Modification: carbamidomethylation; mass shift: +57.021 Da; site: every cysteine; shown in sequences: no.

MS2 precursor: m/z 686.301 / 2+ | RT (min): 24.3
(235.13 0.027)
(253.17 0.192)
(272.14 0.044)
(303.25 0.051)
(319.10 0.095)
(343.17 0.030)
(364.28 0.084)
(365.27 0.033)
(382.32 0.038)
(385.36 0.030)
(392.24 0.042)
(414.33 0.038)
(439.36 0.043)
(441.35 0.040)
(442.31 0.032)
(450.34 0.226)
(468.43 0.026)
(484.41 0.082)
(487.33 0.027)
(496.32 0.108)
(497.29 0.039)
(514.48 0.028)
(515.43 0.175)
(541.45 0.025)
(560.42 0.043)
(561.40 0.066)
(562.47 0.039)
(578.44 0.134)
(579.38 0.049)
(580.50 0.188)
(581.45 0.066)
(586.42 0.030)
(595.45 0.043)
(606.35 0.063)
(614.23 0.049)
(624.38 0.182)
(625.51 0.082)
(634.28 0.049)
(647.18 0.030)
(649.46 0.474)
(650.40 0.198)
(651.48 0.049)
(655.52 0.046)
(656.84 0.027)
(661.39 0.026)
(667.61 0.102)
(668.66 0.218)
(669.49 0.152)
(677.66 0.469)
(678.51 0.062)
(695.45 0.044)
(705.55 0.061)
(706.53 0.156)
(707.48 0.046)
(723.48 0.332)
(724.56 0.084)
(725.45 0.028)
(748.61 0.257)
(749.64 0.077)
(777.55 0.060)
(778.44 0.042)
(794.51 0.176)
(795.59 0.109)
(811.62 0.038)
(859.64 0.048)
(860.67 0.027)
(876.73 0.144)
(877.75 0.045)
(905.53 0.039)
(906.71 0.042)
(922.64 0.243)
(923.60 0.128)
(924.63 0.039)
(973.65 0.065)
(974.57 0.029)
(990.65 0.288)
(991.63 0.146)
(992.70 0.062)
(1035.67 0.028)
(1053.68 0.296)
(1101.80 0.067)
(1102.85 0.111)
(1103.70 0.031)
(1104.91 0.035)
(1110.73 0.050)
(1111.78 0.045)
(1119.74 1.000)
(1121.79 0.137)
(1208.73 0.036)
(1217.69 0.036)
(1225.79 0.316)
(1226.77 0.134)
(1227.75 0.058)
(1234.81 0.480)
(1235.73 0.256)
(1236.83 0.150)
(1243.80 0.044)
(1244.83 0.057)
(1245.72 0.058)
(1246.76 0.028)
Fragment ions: y4 (450.34), y5 (578.44), y6 (649.46), y7 (748.61), y8 (876.73), y9 (990.65), y10 (1119.74), y11 (1234.81), b2 (253.17), b3 (382.32), b4 (496.32), b5 (624.38), b6 (723.48), b7 (794.51), b8 (922.64), b9 (1053.68), b10 (1110.73), b11 (1225.79), y5-NH3 (561.40), y8-NH3 (859.64), y9-NH3 (973.65), y11-NH3 (1217.69), b3-H2O (364.28), b5-H2O (606.35), b6-H2O (705.55), b6-NH3 (706.53), b7-NH3 (777.55), b8-NH3 (905.53), b9-H2O (1035.67), b11-NH3 (1208.73), a4 (468.43), precursor-H2O^2+ (677.66), b4 isotope (497.29), y5 isotope (579.38), b5 isotope (625.51), y6 isotope (650.40), b6-NH3 isotope (707.48), b6 isotope (724.56), y7 isotope (749.64), b7 isotope (795.59), y8-NH3 isotope (860.67), y8 isotope (877.75), b8 isotope (923.60), y9-NH3 isotope (974.57), y9 isotope (991.63), b11 isotope (1226.77), y11 isotope (1235.73)
Candidates, best first: {"HDENQVAQMGDK": "99%"}
Protein: Small ribosomal subunit protein uS17 (rpsQ, Q6MSN4) | Location: 48-59 | Precursor neutral mass: 1370.587 Da | Specificity: one end was not made by the enzyme

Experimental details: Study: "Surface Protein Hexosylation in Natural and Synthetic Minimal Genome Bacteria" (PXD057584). Species in the dataset: Mycoplasmoides genitalium G37 and Mycoplasma mycoides subsp. capri str. GM12. Sample conditions: strain: JCVI-Syn3A; material: membrane-enriched cell fraction; genotype: synthetic minimal genome; medium: SP4 medium with 3 mg/mL maltose; time: stationary phase; extract: trypsin/Lys-C digest, C18 cleanup. The proteins underwent trypsin digestion. Instrument used: LTQ Orbitrap Velos Pro. Low-resolution MS/MS; allow 0.5 m/z on fragment masses.